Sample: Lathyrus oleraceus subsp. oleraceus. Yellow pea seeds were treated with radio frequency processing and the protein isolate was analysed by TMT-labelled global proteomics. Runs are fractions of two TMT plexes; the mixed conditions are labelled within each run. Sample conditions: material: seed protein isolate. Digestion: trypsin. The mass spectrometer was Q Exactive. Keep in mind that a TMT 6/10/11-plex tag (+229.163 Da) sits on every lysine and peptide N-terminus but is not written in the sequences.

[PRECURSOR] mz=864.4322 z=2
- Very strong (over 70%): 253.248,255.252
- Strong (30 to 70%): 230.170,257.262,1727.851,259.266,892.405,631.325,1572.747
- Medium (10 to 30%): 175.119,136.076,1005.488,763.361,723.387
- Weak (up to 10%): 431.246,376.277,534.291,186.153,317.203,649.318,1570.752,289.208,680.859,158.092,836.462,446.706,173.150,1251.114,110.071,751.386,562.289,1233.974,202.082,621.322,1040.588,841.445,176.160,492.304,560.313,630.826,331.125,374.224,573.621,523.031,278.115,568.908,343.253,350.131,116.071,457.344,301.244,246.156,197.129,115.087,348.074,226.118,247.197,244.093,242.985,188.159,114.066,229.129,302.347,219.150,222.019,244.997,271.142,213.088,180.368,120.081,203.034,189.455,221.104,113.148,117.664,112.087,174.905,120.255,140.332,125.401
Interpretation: SGGMSNELYNSIAR
Certainty: very high, 99%
Formula: C69[13C]4H119N20[15N]O25S
Monoisotopic mass: 1726.8511 Da
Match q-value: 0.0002
Protein's organism: Pisum sativum
Neutral mass: 1726.850 Da
Stretches of unproven order: N10-I12
Ions assigned: 175.119: y1, 246.156: y2, 560.313: y5, 836.462: y7, 317.203: b1, 374.224: b2, 431.246: b3, 562.289: b4, 649.318: b5, 763.361: b6, 892.405: b7, 1005.488: b8, 158.092: y1-NH3, 229.129: y2-NH3, 289.208: a1, 534.291: a4, 621.322: a5, 1727.851: precursor, 331.125: int(SNE), 112.087: Imm-R-NH3, 136.076: Imm-Y, 230.170: intact tag